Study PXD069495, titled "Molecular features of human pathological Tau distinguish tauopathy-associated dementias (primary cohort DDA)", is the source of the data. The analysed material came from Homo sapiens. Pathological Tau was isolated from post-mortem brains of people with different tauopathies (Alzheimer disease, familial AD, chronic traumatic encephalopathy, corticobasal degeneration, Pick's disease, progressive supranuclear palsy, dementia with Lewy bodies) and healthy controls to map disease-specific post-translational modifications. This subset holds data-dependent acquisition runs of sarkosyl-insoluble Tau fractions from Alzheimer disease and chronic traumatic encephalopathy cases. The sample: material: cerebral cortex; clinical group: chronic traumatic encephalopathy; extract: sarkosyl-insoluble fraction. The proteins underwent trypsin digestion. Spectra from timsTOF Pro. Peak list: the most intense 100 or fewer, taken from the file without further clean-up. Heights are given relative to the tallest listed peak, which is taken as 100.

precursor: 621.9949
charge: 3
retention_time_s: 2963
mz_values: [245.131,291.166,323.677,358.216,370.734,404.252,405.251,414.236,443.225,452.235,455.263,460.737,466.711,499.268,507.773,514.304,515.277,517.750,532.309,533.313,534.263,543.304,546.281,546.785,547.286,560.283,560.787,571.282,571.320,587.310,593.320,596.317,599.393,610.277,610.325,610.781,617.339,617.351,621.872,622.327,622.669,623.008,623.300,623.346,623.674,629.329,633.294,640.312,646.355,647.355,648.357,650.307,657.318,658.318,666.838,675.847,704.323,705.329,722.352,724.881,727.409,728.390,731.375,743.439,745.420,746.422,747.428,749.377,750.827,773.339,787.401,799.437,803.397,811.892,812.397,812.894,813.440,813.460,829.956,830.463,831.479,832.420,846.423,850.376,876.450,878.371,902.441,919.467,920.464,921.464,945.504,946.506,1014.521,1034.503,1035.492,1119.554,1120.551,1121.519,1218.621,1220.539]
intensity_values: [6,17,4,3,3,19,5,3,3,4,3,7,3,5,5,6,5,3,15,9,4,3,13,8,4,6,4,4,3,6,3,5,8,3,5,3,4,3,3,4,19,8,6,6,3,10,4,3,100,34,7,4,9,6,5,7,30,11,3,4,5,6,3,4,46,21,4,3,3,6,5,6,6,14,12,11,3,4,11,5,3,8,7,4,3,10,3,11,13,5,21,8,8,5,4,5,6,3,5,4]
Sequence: LKPFLGSSDC[+71.0371]VNQISGK (confidence 99%)
Mods: propionamide on C10 | Formula: C81H134N22O26S | Theoretical neutral mass: 1862.9560 Da | Precursor mass error: +3.7 ppm | Explained intensity: 59% | Bonds covered: 10 of 16 | Protein's organism: Homo sapiens | Order taken from the database: L1-K2, P3-L5, G6-S7, S15-K17
Peak labels:
m/z 291.166: y3
m/z 323.677: y6++
m/z 404.252: y4
m/z 443.225: int(NQIS)
m/z 455.263: int(VNQI)
m/z 514.304: y5-H2O
m/z 515.277: y5-NH3
m/z 517.750: y9++
m/z 532.309: y5
m/z 533.313: y5 isotope
m/z 560.283: b10++
m/z 560.787: b10++ isotope
m/z 599.393: b5
m/z 629.329: y6-NH3
m/z 633.294: y12++
m/z 646.355: y6
m/z 647.355: y6 isotope
m/z 648.357: y6 2nd isotope
m/z 666.838: b12++
m/z 722.352: b13-NH3++
m/z 727.409: y7-H2O
m/z 728.390: y7-NH3
m/z 743.439: b7
m/z 745.420: y7
m/z 746.422: y7 isotope
m/z 747.428: y7 2nd isotope
m/z 787.401: b14++
m/z 803.397: y15-NH3++
m/z 811.892: y15++
m/z 812.397: y15++ isotope
m/z 812.894: y15++ 2nd isotope
m/z 813.460: b8-NH3
m/z 902.441: y8-NH3
m/z 919.467: y8
m/z 920.464: y8 isotope
m/z 921.464: y8 2nd isotope
m/z 945.504: b9
m/z 946.506: b9 isotope
m/z 1034.503: y9
m/z 1119.554: b10
m/z 1120.551: b10 isotope
m/z 1121.519: y10
m/z 1218.621: b11